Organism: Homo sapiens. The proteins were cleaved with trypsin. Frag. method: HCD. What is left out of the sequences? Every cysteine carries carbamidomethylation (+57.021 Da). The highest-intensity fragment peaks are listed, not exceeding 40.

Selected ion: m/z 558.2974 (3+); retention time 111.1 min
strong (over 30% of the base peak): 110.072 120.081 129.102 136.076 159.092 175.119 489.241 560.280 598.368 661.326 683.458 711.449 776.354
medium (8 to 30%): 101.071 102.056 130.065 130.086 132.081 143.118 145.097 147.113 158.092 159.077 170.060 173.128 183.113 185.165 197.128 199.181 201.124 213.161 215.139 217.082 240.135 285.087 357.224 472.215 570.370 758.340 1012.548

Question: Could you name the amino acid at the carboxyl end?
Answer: That is arginine (R).

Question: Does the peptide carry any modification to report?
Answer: No reportable modification.

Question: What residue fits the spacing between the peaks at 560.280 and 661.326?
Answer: The interval measures 101.046 and matches threonine (T), residue mass 101.048.

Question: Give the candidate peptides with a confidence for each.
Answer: TVRLQLWDTAGQER [secure]

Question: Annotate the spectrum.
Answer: 101.071 [imm Q] | 102.056 [imm E] | 158.092 [y1-NH3] | 159.092 [imm W] | 173.128 [a2] | 175.119 [y1] | 183.113 [b2-H2O] | 201.124 [b2] | 217.082 [DT internal] | 357.224 [b3] | 472.215 [y4-NH3] | 489.241 [y4] | 560.280 [y5] | 570.370 [a5] | 598.368 [b5] | 661.326 [y6] | 683.458 [a6] | 711.449 [b6] | 758.340 [y7-H2O] | 776.354 [y7] | 1012.548 [b8]

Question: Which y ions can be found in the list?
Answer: y1, y4, y5, y6 and y7.

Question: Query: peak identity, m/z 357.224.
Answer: m/z 357.224 corresponds to b3, i.e. the first 3 residues (TVR), charge 1+.

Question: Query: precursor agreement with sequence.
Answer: The theoretical m/z is 558.2970, which gives an error of +0.7 ppm.

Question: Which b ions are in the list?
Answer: b2, b3, b5, b6 and b8.